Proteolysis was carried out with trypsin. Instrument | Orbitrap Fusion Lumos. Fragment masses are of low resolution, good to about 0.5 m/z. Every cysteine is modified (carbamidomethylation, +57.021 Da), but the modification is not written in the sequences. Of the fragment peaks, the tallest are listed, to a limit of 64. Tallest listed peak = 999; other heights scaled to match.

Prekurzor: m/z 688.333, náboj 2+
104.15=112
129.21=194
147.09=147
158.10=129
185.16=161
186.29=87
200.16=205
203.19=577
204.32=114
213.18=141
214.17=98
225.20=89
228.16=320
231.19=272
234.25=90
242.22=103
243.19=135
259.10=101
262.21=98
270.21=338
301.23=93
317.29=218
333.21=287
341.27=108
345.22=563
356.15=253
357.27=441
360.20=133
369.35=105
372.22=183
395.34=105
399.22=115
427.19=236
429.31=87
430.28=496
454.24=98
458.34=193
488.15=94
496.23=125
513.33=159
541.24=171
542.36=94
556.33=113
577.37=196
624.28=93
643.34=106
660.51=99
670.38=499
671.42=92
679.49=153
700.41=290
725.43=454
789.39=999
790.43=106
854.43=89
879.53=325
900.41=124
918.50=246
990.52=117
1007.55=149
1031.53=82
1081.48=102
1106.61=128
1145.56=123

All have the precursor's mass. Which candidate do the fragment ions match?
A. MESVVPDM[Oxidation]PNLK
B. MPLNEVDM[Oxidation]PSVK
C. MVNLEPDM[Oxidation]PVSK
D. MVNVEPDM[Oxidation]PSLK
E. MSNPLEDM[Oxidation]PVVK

Option C: MVNLEPDM[Oxidation]PVSK. b and y ions with a match: 2 for A, 4 for B, 13 for C, 6 for D and 5 for E.

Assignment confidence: 0.99
Fragment annotation: y7 789.39; a2 203.19; b3 345.22; y4 430.28; y3 333.21; b2 231.19; y8 918.50; a3 317.29; y5 577.37; y1-H2O 129.21; b4 458.34; p-H2O^2 679.49; y1 147.09; b2-H2O 213.18; y10 1145.56; y7 13C 790.43; y7^2 395.34; y2 234.25; y9 1031.53